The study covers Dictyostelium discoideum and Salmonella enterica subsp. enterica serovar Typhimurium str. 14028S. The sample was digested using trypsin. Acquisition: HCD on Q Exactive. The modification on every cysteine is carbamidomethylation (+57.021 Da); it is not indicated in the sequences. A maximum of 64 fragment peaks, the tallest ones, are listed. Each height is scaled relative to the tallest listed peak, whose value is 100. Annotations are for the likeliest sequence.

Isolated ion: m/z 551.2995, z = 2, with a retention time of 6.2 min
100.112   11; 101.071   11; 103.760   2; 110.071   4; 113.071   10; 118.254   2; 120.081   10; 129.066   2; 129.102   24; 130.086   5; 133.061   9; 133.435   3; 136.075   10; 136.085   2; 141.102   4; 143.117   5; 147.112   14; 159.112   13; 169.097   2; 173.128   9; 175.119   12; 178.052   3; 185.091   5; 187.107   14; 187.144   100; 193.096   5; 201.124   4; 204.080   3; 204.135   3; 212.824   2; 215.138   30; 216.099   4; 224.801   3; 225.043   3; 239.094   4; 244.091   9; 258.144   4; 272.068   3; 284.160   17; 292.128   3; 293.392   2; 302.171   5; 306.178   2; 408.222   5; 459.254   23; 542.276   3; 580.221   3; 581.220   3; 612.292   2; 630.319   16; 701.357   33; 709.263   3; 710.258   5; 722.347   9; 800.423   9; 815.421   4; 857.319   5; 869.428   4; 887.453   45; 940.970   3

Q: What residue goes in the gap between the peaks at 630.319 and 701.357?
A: The residue mass of alanine (A) is 71.037, which matches the gap of 71.038.

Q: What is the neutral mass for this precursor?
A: 1100.584 Da, the result of (m/z minus 1.00728) times 2.

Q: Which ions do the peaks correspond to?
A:
147.112 → y1
459.254 → y4
630.319 → y6
701.357 → y7
800.423 → y8
887.453 → y9
215.138 → b2
302.171 → b3
129.102 → y1-H2O
130.086 → y1-NH3
258.144 → y2-NH3
284.160 → b3-H2O
187.144 → a2
129.066 → AG internal
159.112 → SV-CO internal
169.097 → SV-H2O internal
173.128 → LS-CO internal
185.091 → PS internal
187.107 → SV internal
201.124 → LS internal
216.099 → SQ internal
101.071 → immonium Q

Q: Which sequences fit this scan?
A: TLSVAGNPSQK [99%]

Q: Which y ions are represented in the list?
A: y1, y4, y6, y7, y8 and y9.